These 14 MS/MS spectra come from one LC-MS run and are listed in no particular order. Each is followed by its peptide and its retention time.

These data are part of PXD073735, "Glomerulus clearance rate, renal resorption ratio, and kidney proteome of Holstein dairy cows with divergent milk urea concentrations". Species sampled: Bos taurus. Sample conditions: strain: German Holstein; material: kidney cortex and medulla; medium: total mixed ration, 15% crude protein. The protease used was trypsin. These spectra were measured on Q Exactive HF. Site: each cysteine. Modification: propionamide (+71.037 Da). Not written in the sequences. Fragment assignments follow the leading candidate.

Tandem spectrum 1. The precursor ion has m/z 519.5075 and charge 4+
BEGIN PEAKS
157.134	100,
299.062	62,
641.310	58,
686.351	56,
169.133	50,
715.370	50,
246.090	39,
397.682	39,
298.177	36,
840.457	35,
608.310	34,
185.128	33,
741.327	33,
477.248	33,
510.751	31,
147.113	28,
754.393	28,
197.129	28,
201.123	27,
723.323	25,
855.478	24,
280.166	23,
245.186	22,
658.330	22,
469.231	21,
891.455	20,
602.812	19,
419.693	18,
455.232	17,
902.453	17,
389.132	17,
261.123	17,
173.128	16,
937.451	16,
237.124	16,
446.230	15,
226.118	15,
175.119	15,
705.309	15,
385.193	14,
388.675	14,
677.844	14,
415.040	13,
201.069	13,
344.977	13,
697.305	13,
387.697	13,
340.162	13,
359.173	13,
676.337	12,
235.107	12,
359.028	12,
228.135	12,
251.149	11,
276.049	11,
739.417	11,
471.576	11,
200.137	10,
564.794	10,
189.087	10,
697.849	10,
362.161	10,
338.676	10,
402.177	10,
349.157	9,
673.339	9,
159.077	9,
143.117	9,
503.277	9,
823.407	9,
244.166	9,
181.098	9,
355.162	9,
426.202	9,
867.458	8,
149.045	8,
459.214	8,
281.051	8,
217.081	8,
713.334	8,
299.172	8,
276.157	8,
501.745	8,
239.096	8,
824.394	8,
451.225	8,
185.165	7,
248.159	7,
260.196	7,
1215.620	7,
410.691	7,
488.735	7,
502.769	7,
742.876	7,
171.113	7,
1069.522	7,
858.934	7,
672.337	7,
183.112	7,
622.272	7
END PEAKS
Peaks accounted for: 641.310 [y6], 715.370 [y13^2], 246.090 [b2], 477.248 [y13^3], 754.393 [y7], 658.330 [y12-NH3^2], 891.455 [y8], 602.812 [y11^2], 446.230 [y8^2], 175.119 [y1], 359.173 [b3], 823.407 [y15^2], 502.769 [y9^2], 858.934 [y16^2]
Leading candidate: MNLASEPQEALHIGSAHNR (prob. 99%)
RT: 57.9 min

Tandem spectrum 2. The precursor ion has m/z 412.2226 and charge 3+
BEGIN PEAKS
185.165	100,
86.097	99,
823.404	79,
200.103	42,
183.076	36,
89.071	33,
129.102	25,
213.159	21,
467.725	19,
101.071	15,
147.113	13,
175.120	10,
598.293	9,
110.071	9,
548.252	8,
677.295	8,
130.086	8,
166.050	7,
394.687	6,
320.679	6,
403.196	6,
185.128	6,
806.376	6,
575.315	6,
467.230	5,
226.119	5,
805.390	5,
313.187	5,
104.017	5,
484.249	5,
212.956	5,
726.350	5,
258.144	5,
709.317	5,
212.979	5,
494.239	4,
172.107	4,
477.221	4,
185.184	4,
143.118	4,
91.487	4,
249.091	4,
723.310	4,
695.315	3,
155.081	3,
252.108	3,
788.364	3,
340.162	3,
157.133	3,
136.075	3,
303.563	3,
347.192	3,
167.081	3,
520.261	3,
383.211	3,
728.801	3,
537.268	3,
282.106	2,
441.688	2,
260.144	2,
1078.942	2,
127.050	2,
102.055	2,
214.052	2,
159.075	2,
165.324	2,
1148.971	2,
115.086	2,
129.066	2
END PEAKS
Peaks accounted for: 185.165 [a2], 86.097 [Imm-L/I], 823.404 [y7], 200.103 [internal AQ], 129.102 [y1-H2O], 213.159 [b2], 467.725 [y8-NH3^2], 101.071 [Imm-Q], 147.113 [y1], 598.293 [y5], 110.071 [Imm-H], 677.295 [internal PQNHAE], 130.086 [y1-NH3], 403.196 [y7-H2O^2], 185.128 [internal IA], 806.376 [y7-NH3], 226.119 [internal QP], 805.390 [y7-H2O], 313.187 [internal IAQ], 484.249 [y4], 726.350 [y6], 258.144 [y2-H2O], 172.107 [internal AQ-CO], 477.221 [internal PQNH], 252.108 [internal NH], 340.162 [internal PQN], 157.133 [internal IA-CO], 347.192 [y3], 102.055 [Imm-E]
Leading candidate: VIAQPQNHAEK (prob. 99%)
RT: 14.8 min

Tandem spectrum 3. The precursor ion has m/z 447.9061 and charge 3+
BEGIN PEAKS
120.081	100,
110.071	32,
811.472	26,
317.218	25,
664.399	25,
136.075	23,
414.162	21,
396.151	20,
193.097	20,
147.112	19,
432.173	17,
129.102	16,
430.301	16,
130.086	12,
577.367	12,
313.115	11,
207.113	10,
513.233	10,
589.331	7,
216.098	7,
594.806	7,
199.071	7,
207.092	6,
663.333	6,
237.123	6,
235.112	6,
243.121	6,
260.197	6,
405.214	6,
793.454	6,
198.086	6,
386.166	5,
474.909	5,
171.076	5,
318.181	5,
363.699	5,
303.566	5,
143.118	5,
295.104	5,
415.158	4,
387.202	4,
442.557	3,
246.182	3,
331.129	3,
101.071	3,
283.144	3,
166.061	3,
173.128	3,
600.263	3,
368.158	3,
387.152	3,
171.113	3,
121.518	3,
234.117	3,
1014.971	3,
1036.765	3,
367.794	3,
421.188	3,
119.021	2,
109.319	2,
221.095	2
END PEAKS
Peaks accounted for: 120.081 [Imm-F], 811.472 [y7], 317.218 [y3], 664.399 [y6], 414.162 [b4-H2O], 147.112 [y1], 432.173 [b4], 129.102 [y1-H2O], 430.301 [y4], 130.086 [y1-NH3], 577.367 [y5], 313.115 [b3-H2O], 513.233 [b5-H2O], 216.098 [internal NT], 199.071 [b2-H2O], 260.197 [y2], 405.214 [internal SFLG], 793.454 [y7-H2O], 198.086 [internal NT-H2O], 318.181 [internal FLG], 143.118 [internal LG-CO], 331.129 [b3], 171.113 [internal LG]
Leading candidate: ESNTVFSFLGLK (prob. 99%)
RT: 86.2 min

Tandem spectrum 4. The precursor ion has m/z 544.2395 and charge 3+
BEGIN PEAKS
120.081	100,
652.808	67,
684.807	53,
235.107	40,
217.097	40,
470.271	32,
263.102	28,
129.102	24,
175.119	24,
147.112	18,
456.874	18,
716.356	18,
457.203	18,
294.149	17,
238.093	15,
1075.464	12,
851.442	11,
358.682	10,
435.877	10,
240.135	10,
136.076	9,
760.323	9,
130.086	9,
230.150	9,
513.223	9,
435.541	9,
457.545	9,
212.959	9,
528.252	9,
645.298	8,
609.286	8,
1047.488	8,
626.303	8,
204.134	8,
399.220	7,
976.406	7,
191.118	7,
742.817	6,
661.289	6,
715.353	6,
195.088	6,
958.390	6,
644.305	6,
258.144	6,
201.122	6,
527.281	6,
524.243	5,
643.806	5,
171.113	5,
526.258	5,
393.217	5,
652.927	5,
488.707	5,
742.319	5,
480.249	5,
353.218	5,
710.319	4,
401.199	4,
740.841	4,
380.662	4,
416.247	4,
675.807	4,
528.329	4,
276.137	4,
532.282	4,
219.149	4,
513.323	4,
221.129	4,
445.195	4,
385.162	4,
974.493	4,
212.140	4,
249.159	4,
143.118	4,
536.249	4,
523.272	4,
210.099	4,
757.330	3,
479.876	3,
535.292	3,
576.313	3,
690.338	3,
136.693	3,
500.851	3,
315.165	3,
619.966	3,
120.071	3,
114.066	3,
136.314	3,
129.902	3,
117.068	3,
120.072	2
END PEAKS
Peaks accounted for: 120.081 [Imm-F], 652.808 [y11-CH4SO^2], 684.807 [y11^2], 235.107 [a2], 263.102 [b2], 129.102 [y1-H2O], 147.112 [y1], 456.874 [y11^3], 294.149 [y2], 760.323 [internal PERFDD], 130.086 [y1-NH3], 230.150 [y2-CH4SO], 645.298 [b5], 609.286 [y5], 742.817 [y12^2 13C], 393.217 [y3], 742.319 [y12^2], 480.249 [y4], 710.319 [y12-CH4SO^2], 416.247 [y4-CH4SO], 675.807 [y11-H2O^2], 276.137 [y2-H2O], 445.195 [b7-H2O^2]
Leading candidate: FDPERFDDESVM(ox)K (prob. 99%)
RT: 47.0 min

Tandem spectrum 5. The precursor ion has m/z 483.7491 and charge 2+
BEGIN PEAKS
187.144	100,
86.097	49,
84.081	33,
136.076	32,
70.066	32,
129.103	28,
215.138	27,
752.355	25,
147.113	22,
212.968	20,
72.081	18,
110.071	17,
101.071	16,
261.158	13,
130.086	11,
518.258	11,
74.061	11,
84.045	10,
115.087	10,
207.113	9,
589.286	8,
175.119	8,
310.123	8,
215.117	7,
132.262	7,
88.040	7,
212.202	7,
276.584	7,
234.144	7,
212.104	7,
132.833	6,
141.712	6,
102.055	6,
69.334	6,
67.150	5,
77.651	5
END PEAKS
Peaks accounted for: 187.144 [a2], 86.097 [Imm-L/I], 84.081 [Imm-K-NH3], 136.076 [Imm-Y], 129.103 [y1-H2O], 215.138 [b2], 752.355 [y7], 147.113 [y1], 261.158 [y2], 130.086 [y1-NH3], 518.258 [y5], 74.061 [a1], 589.286 [y6], 88.040 [Imm-D]
Leading candidate: TIYAAADNK (prob. 99%)
RT: 22.8 min

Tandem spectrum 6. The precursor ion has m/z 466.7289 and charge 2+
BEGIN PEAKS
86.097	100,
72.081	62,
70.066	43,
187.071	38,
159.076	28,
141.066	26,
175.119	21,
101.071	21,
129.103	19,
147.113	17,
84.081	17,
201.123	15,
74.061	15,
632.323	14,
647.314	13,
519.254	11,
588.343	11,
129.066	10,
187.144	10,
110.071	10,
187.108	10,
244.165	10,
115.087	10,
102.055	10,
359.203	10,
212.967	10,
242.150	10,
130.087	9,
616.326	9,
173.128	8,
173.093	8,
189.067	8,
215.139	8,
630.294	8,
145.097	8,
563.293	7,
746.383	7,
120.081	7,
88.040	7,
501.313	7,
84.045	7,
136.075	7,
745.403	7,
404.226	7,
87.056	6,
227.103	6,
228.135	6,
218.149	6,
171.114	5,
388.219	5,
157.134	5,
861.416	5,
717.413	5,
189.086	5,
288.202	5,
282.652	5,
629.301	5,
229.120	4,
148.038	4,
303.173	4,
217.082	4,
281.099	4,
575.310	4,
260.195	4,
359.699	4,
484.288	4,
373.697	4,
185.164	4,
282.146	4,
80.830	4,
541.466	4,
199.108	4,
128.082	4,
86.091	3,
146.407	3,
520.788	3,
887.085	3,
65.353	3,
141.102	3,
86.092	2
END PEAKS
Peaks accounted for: 72.081 [Imm-V], 187.071 [b2], 159.076 [a2], 101.071 [Imm-Q], 129.103 [y1-H2O], 147.113 [y1], 84.081 [Imm-K-NH3], 201.123 [y2-NH3], 647.314 [y5], 519.254 [y4], 130.087 [y1-NH3], 630.294 [y5-NH3], 746.383 [y6], 88.040 [Imm-D], 84.045 [Imm-Q-NH3], 404.226 [y3], 218.149 [y2], 861.416 [y7], 629.301 [y5-H2O], 373.697 [y6^2]
Leading candidate: ADVQDWAK (prob. 99%)
RT: 37.3 min

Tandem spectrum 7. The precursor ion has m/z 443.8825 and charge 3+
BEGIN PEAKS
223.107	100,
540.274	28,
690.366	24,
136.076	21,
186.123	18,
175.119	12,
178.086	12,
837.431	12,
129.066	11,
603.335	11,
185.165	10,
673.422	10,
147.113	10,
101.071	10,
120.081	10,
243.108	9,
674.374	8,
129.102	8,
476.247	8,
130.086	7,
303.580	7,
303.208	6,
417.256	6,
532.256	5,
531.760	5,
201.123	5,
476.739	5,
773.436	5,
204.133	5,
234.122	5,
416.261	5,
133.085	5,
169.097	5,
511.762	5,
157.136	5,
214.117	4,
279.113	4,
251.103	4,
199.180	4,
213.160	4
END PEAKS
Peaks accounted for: 223.107 [a2], 540.274 [y9^2], 690.366 [y5], 136.076 [Imm-Y], 175.119 [y1], 837.431 [y6], 129.066 [internal GA], 603.335 [y4], 101.071 [internal GA-CO], 120.081 [Imm-F], 243.108 [internal GAN], 476.247 [y7^2], 417.256 [y3], 531.760 [y9-NH3^2], 511.762 [y8^2], 251.103 [b2]
Leading candidate: SYGANFSWNKR (prob. 99%)
RT: 48.6 min

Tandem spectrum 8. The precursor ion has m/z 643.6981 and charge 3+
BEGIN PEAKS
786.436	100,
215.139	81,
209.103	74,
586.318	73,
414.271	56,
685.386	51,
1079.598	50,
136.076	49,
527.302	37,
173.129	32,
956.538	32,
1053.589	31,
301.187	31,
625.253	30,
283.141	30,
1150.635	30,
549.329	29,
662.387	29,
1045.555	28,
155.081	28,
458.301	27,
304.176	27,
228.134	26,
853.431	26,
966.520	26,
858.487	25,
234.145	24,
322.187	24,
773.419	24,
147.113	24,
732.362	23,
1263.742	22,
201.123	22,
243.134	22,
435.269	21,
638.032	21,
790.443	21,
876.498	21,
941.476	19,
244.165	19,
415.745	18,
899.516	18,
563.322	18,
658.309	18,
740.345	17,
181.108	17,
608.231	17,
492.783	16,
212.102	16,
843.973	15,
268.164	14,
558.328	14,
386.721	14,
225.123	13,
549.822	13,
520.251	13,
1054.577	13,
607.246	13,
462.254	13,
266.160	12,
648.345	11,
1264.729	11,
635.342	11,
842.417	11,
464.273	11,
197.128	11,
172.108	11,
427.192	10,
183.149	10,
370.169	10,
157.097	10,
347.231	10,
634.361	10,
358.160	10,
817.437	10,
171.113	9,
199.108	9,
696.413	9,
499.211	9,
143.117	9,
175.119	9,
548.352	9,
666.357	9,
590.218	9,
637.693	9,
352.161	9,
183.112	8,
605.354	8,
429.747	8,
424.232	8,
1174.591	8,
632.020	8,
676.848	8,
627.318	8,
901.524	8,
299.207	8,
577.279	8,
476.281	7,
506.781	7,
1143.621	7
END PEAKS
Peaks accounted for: 786.436 [y8], 215.139 [a2], 586.318 [y6], 414.271 [y4], 685.386 [y7], 527.302 [y11^2], 956.538 [y10], 1053.589 [y11], 301.187 [y3], 858.487 [b8-H2O], 147.113 [y1], 1263.742 [y13], 243.134 [b2], 638.032 [precursor-NH3^3], 876.498 [b8], 244.165 [y2], 899.516 [y9], 563.322 [b11-H2O^2], 843.973 [y17^2], 268.164 [internal LPG], 225.123 [b2-H2O], 520.251 [b5-H2O], 648.345 [b6-H2O], 696.413 [y14^2], 666.357 [b6], 637.693 [precursor-H2O^3], 429.747 [b8-H2O^2], 424.232 [internal GTHK], 506.781 [b10-H2O^2]
Leading candidate: ELGTHKPLPGITVGDIGPK (prob. 99%)
Probable co-eluting peptide: HALIIYDDLSK (2+), giving 209.103 [b2], 234.145 [y2], 322.187 [b3], 347.231 [y3], 435.269 [b4], 462.254 [y4], 548.352 [b5], 577.279 [y5], 740.345 [y6], 853.431 [y7], 941.476 [b8], 966.520 [y8], 1079.598 [y9], 1150.635 [y10]
RT: 64.2 min

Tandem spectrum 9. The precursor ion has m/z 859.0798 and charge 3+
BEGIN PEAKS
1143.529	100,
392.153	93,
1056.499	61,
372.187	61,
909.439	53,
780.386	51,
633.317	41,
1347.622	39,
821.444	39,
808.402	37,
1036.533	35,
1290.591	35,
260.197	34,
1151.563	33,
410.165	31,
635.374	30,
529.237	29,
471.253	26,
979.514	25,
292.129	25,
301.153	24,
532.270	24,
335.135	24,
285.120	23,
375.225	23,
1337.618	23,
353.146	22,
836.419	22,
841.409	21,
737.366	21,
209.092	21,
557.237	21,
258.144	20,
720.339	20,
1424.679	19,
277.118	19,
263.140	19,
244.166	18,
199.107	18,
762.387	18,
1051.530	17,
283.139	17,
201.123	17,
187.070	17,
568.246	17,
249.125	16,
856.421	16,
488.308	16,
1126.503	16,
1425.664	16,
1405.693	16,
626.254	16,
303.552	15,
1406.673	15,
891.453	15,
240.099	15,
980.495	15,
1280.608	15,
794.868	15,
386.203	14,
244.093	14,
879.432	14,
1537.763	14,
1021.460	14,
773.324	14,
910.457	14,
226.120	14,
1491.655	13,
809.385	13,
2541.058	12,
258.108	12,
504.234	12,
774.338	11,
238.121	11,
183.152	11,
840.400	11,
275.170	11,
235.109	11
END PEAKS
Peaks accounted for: 372.187 [b4], 909.439 [b8], 821.444 [y6], 1036.533 [y9], 260.197 [y2], 1151.563 [b10], 635.374 [y5], 471.253 [b5], 979.514 [y8], 301.153 [b3], 375.225 [y3], 1337.618 [y12], 258.144 [internal LSG], 1424.679 [b13], 762.387 [b7], 283.139 [b3-H2O], 488.308 [y4], 1406.673 [b13-H2O], 891.453 [b8-H2O], 1280.608 [y11], 1537.763 [y14], 1021.460 [b9-NH3]
Leading candidate: ATQAVYQFELSGEDGGTWFLDLK (prob. 99%)
Probable co-eluting peptide: EPGSGFSFEFTEQQK (2+), giving 275.170 [y2], 532.270 [y4], 633.317 [y5], 780.386 [y6], 1056.499 [y8], 1143.529 [y9], 1290.591 [y10], 1347.622 [y11]
RT: 85.5 min

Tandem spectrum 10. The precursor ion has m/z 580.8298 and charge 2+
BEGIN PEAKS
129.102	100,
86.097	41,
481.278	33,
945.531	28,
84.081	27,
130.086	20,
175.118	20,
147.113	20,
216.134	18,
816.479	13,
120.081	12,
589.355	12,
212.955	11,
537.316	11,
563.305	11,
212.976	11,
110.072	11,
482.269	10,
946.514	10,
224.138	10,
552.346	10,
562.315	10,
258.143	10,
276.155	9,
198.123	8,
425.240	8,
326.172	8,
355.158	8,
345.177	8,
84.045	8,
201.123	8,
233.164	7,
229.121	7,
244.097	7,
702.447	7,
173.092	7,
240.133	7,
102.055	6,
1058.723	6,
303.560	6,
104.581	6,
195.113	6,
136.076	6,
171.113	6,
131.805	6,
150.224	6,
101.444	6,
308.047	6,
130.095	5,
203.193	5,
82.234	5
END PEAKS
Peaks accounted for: 129.102 [y1-H2O], 86.097 [Imm-L/I], 945.531 [y8], 84.081 [Imm-K-NH3], 130.086 [y1-NH3], 147.113 [y1], 216.134 [b2], 816.479 [y7], 589.355 [y5], 537.316 [y9^2], 258.143 [y2-H2O], 276.155 [y2], 198.123 [b2-H2O], 345.177 [b3], 84.045 [Imm-E-H2O], 702.447 [y6], 102.055 [Imm-E]
Leading candidate: SKENISLLEK (prob. 99%)
RT: 41.0 min

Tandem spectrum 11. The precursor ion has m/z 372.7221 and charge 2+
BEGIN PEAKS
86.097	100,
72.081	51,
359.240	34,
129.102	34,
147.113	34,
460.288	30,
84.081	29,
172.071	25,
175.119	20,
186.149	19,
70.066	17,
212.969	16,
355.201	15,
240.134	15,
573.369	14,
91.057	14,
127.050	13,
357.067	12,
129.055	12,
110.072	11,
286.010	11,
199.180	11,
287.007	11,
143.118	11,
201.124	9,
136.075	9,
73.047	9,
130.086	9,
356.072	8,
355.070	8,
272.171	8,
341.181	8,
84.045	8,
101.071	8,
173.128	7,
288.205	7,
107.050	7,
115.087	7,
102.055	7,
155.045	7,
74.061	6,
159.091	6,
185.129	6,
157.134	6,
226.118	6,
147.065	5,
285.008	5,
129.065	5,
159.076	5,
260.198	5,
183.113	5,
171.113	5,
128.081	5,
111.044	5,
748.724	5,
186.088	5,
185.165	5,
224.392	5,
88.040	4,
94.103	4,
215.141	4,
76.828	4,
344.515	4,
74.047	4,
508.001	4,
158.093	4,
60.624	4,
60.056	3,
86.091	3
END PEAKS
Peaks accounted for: 86.097 [Imm-L/I], 359.240 [y3], 460.288 [y4], 172.071 [b2], 175.119 [y1], 573.369 [y5], 288.205 [y2], 155.045 [b2-NH3], 74.061 [Imm-T], 158.093 [y1-NH3]
Leading candidate: GNLTALR (prob. 98%)
RT: 31.1 min

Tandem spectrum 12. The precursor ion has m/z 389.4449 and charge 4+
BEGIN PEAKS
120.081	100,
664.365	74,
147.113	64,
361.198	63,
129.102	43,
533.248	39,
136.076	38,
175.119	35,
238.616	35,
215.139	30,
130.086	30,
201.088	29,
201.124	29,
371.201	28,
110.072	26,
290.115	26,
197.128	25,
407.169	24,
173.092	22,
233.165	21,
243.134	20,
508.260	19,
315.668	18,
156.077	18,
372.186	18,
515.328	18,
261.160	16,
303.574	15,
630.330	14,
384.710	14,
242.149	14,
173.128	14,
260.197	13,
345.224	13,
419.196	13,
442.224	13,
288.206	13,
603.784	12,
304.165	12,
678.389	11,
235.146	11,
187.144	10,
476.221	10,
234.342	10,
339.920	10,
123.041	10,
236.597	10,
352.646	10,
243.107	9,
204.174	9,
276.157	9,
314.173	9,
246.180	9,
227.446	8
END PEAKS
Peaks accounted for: 120.081 [Imm-F], 147.113 [y1], 129.102 [y1-H2O], 130.086 [y1-NH3], 201.088 [b2], 371.201 [y3], 110.072 [Imm-H], 173.092 [a2], 508.260 [y4], 384.710 [y6^2], 442.224 [b4], 314.173 [b3]
Leading candidate: AELQETDLFHHSK (prob. 99%)
RT: 47.4 min

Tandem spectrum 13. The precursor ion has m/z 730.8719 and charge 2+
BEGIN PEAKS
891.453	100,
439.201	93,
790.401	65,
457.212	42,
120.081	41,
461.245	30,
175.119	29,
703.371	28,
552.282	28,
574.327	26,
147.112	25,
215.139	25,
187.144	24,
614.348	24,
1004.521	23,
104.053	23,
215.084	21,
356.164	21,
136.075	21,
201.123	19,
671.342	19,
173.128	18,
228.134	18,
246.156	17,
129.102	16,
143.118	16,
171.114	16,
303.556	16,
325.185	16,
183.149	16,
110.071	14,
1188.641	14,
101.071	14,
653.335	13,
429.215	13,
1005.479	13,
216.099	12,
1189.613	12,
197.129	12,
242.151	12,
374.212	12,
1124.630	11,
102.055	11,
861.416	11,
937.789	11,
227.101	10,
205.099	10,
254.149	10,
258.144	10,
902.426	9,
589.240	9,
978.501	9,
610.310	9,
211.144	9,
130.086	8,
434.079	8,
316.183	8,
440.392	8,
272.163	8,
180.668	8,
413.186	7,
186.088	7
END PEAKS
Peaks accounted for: 891.453 [y8], 439.201 [b4-H2O], 790.401 [y7], 457.212 [b4], 461.245 [y4], 175.119 [y1], 703.371 [y6], 552.282 [b5-H2O], 574.327 [y5], 215.139 [internal TL], 187.144 [internal TL-CO], 1004.521 [y9], 104.053 [Imm-M], 356.164 [b3], 201.123 [internal LS], 671.342 [b6], 173.128 [internal LS-CO], 246.156 [y2], 101.071 [Imm-Q], 653.335 [b6-H2O], 429.215 [a4], 216.099 [internal SQ], 197.129 [a2], 374.212 [y3], 102.055 [Imm-E], 610.310 [y11-NH3^2], 316.183 [internal TLT]
Leading candidate: (pyro)-QLMTLTSELSQAR (prob. 99%)
RT: 81.6 min

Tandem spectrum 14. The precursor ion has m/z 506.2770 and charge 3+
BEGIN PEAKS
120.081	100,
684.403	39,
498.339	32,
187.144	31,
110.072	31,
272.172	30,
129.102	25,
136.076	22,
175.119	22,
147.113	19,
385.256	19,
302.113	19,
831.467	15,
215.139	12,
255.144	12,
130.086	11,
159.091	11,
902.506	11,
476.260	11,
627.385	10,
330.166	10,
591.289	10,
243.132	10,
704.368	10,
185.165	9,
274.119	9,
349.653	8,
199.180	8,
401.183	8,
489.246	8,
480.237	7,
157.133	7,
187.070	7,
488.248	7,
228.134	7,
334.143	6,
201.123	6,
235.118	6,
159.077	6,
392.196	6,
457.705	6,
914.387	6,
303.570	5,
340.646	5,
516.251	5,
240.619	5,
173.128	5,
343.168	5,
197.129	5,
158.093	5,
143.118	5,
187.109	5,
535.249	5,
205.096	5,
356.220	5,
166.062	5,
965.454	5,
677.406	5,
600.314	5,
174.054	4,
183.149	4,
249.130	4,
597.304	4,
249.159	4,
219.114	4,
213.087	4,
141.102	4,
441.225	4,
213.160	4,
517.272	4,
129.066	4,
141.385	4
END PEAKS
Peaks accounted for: 120.081 [Imm-F], 684.403 [y6], 498.339 [y4], 187.144 [a2], 272.172 [y2], 175.119 [y1], 385.256 [y3], 302.113 [internal DW], 831.467 [y7], 215.139 [b2], 255.144 [y2-NH3], 159.091 [Imm-W], 902.506 [y8], 627.385 [y5], 330.166 [b3], 243.132 [internal EI], 274.119 [internal DW-CO], 401.183 [internal DWV], 187.070 [internal GE], 488.248 [a4], 159.077 [internal GE-CO], 516.251 [b4], 197.129 [b2-H2O], 158.093 [y1-NH3], 205.096 [internal FG], 356.220 [internal EII], 597.304 [b5-H2O], 219.114 [internal AF]
Leading candidate: TIDWVAFGEIIPR (prob. 99%)
RT: 86.7 min